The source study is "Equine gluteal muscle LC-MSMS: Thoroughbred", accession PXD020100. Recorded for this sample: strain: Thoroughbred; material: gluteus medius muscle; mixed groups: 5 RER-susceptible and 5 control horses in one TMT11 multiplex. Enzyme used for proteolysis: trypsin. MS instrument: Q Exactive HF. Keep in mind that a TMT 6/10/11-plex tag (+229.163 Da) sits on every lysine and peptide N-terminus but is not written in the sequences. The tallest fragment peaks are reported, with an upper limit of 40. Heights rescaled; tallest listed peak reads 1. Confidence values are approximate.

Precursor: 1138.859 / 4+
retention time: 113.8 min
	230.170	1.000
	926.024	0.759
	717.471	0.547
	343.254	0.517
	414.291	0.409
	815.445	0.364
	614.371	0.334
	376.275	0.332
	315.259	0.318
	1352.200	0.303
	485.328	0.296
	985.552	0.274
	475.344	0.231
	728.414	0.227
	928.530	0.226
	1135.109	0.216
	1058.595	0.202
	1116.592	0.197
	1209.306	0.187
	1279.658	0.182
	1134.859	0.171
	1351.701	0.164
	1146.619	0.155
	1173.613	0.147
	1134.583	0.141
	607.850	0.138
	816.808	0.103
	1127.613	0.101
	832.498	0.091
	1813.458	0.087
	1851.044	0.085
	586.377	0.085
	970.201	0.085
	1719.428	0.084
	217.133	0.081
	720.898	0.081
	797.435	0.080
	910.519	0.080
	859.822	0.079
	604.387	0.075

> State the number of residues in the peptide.
It has 37 residues.

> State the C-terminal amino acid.
K, lysine.

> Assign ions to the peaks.
230.170 [whole tag], 315.259 [a(1)], 343.254 [b(1)], 376.275 [y(1)], 414.291 [b(2)], 475.344 [y(2)], 485.328 [b(3)], 586.377 [y(3)-H2O], 604.387 [y(3)], 607.850 [y(8)(2+)], 614.371 [b(4)], 717.471 [y(4)], 720.898 [y(10)(2+)], 728.414 [b(5)], 797.435 [b(6)-H2O], 815.445 [b(6)], 832.498 [y(5)], 910.519 [b(7)-H2O], 926.024 [y(14)(2+)], 928.530 [b(7)], 985.552 [b(8)], 1058.595 [y(7)], 1116.592 [b(9)], 1173.613 [b(10)], 1351.701 [b(23)(2+)], 1352.200 [b(23)(2+) 13C], 1851.044 [y(14)]

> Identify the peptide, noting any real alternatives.
1. IAAENSIGMGPFVETTEELVIRDPITVPERPEDLEVK, 99%

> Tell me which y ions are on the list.
y1, y2, y3, y4, y5, y7, y8, y10 and y14.

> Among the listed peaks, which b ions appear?
b1, b2, b3, b4, b5, b6, b7, b8, b9, b10 and b23.

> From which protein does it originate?
Titin (TTN, A0A5F5PKC5), residues 17580 to 17616.